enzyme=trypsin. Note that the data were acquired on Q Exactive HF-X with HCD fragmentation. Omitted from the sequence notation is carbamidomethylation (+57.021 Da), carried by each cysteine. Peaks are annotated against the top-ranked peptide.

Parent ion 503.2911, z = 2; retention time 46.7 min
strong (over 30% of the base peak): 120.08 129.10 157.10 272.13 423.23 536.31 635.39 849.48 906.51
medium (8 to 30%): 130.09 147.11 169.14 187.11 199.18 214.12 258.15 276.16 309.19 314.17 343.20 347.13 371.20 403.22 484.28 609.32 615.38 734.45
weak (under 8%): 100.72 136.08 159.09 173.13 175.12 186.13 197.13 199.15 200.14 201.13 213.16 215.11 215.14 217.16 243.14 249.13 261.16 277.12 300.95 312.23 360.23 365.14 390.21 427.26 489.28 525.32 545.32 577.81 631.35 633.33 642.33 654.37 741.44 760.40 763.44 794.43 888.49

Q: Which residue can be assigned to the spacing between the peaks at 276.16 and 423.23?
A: Gap: 147.07 | Match: phenylalanine (F) | Residue mass: 147.07

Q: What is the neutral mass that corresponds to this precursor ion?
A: M = (m/z − 1.00728) × 2 = 1004.568 Da.

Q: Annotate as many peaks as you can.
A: 147.11 [y1 +K], 276.16 [y2 +E], 423.23 [y3 +F], 536.31 [y4 +L], 635.39 [y5 +V], 734.45 [y6 +V], 849.48 [y7 +D], 906.51 [y8 +G], 157.10 [b2 +VG], 272.13 [b3 +D], 371.20 [b4 +V], 130.09 [y1-NH3], 258.15 [y2-H2O], 888.49 [y8-H2O], 129.10 [a2], 343.20 [a4], 187.11 [int DV-CO], 199.15 [int VV], 213.16 [int VL], 215.11 [int DV], 249.13 [int FE-CO], 261.16 [int LF], 277.12 [int FE], 312.23 [int VVL], 314.17 [int DVV], 360.23 [int VLF], 390.21 [int LFE], 427.26 [int DVVL], 489.28 [int VLFE], 120.08 [immonium F]

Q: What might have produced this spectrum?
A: VGDVVLFEK
Estimated confidence: 99%
Not ruled out: none

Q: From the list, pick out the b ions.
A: b2, b3 and b4.

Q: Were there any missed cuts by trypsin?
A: It has none.

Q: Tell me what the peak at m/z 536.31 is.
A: That's y4 at m/z 536.31, in other words the last 4 residues (LFEK), charge 1+.